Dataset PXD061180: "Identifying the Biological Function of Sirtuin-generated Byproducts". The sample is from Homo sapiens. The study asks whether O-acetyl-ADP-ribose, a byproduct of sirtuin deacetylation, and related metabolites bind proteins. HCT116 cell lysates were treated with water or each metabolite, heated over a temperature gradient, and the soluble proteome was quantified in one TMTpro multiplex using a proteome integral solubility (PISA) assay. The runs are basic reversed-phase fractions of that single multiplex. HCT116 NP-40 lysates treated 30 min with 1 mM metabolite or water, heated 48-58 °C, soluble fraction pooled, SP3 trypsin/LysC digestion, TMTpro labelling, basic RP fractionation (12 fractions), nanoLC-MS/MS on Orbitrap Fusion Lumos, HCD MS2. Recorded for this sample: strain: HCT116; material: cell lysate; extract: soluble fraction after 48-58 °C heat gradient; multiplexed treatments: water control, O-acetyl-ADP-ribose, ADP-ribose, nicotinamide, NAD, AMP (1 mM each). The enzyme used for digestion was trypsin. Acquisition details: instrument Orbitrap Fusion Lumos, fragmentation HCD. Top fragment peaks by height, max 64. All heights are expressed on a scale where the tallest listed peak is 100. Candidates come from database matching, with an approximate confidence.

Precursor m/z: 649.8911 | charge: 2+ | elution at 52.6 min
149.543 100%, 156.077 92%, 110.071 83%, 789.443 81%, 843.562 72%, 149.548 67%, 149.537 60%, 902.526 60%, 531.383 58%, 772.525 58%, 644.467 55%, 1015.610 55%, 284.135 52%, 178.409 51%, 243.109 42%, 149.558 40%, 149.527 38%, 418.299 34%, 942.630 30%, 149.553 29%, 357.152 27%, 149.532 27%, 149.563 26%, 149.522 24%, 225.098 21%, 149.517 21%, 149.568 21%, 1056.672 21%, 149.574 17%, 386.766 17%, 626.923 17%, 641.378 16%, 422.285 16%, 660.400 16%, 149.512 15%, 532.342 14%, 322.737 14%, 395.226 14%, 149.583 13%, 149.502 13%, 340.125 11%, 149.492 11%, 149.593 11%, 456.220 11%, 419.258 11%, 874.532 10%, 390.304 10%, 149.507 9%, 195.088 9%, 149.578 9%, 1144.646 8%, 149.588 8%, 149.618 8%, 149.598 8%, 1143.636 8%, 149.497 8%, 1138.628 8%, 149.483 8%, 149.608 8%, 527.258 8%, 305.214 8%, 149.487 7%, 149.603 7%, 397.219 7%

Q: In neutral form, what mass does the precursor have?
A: 1297.768 Da = 2 × (m/z − 1.00728).

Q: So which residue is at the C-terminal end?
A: Histidine, written H.

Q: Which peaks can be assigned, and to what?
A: 156.08 = y1; 243.11 = y2; 456.22 = y5; 527.26 = y6; 418.30 = b1; 772.53 = b5; 843.56 = b6; 1056.67 = b9; 225.10 = y2-18; 390.30 = a1; 641.38 = parent-17^2; 110.07 = imm(H); 305.21 = cleaved tag

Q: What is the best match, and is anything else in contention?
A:
* [+304.2071]-IVLAAAGGVSH - probable